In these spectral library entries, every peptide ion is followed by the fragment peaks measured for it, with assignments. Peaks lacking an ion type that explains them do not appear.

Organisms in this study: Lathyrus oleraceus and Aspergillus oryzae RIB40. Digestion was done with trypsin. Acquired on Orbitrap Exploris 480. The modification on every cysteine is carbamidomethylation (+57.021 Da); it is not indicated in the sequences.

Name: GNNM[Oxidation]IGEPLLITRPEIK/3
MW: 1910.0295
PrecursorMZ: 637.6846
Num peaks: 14
129.103 28 y1-18
130.087 20 y1-17
147.113 55 y1
172.073 30 b2
260.198 35 y2
397.208 18 int. IGEP
416.128 18 b4-17
590.373 91 y10^2
683.414 100 y12^2
739.948 33 y13^2
743.448 51 y6
856.524 66 y7
969.612 34 y8
1179.726 34 y10
Estimated confidence: 99%